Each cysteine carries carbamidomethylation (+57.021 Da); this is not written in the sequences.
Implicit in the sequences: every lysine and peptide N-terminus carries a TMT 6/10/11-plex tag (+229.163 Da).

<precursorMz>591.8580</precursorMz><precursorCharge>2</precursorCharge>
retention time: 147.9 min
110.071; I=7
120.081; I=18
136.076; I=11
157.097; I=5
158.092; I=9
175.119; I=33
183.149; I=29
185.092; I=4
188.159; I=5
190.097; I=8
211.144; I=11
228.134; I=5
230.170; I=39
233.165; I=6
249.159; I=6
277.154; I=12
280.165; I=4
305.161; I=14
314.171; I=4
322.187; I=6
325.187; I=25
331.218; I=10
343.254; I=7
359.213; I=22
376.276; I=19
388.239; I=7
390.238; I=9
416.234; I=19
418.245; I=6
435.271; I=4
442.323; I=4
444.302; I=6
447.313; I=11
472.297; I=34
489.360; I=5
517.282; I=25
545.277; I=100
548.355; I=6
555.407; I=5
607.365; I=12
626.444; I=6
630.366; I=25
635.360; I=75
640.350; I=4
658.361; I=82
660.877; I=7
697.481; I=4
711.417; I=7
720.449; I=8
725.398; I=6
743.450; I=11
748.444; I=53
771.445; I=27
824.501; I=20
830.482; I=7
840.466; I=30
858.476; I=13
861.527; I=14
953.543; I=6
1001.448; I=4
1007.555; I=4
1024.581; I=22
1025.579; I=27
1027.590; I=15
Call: ELYLLFR
Match probability: 0.99
PTMs: only the fixed ones
Formula: C55[13C]4H92N11[15N]O13
Calculated mass: 1181.7011 Da
Mass error: +0.3 ppm
Intensity explained: 40%
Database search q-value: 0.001
Neutral mass: 1181.701 Da
Residues the ladder does not order: none
Ions assigned: 635.360 -> b3, 748.444 -> b4, 230.170 -> cleaved tag, 472.297 -> b2, 175.119 -> y1, 359.213 -> b1, 824.501 -> y6, 120.081 -> F immonium, 861.527 -> b5, 305.161 -> y2-NH3, 607.365 -> a3, 136.076 -> Y immonium, 331.218 -> a1, 390.238 -> int(LYL), 158.092 -> y1-NH3, 720.449 -> a4, 711.417 -> y5, 322.187 -> y2, 548.355 -> y4, 418.245 -> y3-NH3, 444.302 -> a2, 435.271 -> y3

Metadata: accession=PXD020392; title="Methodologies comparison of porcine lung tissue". The origin of the sample is Sus scrofa domesticus. The sample: material: lung tissue; tmt mix: control and hydrogen sulfide inhalation lung samples; fraction: fraction 4. Digested with trypsin. Instrument: Orbitrap Fusion Lumos (fragmentation by HCD).